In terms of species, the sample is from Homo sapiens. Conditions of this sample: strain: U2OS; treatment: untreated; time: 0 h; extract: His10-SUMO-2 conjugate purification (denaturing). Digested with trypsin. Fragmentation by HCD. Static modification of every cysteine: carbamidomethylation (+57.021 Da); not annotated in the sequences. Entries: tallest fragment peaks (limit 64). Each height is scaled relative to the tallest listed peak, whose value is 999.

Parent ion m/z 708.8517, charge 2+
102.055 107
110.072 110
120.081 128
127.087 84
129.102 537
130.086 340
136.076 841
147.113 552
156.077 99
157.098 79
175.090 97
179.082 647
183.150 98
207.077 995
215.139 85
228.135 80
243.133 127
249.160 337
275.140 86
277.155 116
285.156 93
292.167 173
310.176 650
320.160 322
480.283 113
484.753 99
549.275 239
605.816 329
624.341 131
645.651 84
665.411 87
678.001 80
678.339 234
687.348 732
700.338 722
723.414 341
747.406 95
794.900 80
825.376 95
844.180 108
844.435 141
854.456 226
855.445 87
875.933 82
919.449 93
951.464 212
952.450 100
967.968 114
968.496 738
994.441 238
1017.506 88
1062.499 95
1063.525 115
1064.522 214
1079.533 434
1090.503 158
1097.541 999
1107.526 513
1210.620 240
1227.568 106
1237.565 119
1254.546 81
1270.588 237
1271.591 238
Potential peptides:
1. [Carbamyl]-YIENMSRGIYK | 0.99
Molecular formula: C62H97N17O19S | Calculated monoisotopic mass: 1415.6867 Da | Error: +1.5 ppm | Matched intensity: 74% | Bonds covered: 9 of 10 | From protein: PHD finger protein 6 (PHF6, Q8IWS0) | Residues: 313-323
Peak annotations: 102.055 E immonium, 129.102 y1-H2O, 130.086 y1-NH3, 136.076 Y immonium, 147.113 y1, 179.082 a1, 207.077 b1, 215.139 IE-CO internal, 243.133 IE internal, 249.160 IY-CO internal, 277.155 IY internal, 292.167 a2, 310.176 y2, 320.160 b2, 480.283 y4, 484.753 y8^2, 549.275 y9^2, 605.816 y10^2, 700.338 parent-NH3^2, 723.414 y6, 854.456 y7, 951.464 y8-NH3, 968.496 y8, 994.441 b8, 1079.533 y9-H2O, 1090.503 b9-NH3, 1097.541 y9, 1107.526 b9, 1210.620 y10, 1270.588 b10, 1271.591 b10+i